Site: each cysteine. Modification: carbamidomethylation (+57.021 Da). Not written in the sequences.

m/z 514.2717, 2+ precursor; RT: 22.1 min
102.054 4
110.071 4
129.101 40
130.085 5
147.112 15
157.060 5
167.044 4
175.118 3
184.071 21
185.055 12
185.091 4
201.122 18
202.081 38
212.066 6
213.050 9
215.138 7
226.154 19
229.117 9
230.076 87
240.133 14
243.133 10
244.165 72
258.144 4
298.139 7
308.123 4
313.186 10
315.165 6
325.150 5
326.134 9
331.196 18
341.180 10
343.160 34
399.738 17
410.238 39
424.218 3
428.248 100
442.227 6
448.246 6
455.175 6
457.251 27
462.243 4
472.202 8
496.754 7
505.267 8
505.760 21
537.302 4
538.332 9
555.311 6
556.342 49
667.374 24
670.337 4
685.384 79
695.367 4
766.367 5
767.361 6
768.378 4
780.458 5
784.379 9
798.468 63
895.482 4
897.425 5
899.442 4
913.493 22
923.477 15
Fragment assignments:
  147.112 y1
  244.165 y2
  331.196 y3
  428.248 y4
  556.342 y5
  685.384 y6
  798.468 y7
  399.738 y7++
  913.493 y8
  457.251 y8++
  230.076 b2
  343.160 b3
  472.202 b4
  784.379 b7
  129.101 y1-H2O
  130.085 y1-NH3
  226.154 y2-H2O
  313.186 y3-H2O
  410.238 y4-H2O
  538.332 y5-H2O
  667.374 y6-H2O
  780.458 y7-H2O
  895.482 y8-H2O
  448.246 y8-H2O++
  212.066 b2-H2O
  213.050 b2-NH3
  325.150 b3-H2O
  326.134 b3-NH3
  455.175 b4-NH3
  766.367 b7-H2O
  767.361 b7-NH3
  202.081 a2
  315.165 a3
  505.267 precursor-H2O++
  505.760 precursor-NH3++
  185.091 internal-PS
  201.122 internal-DL-CO
  215.138 internal-LE-CO
  229.117 internal-DL
  240.133 internal-EK-H2O
  243.133 internal-LE
  258.144 internal-EK
  442.227 internal-EKPS
  102.054 imm E
Suggested sequence: NDLEKPSPK, very strong
Molecular formula: C44H74N12O16
Explained intensity: 88%
Cleavages seen: 8 of 8
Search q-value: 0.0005
Species: Flavobacterium johnsoniae
Precursor neutral mass: 1026.529 Da
Cleavage: one end was not made by the enzyme
Order taken from the database: none

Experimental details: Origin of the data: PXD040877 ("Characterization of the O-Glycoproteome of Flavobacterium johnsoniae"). Derived from Flavobacterium johnsoniae UW101. Experimental condition: strain: UW101; material: soluble fraction; extract: SDS-PAGE gel bands, trypsin digest. Proteolysis: trypsin. Tandem mass spectra were obtained on Orbitrap Fusion Lumos.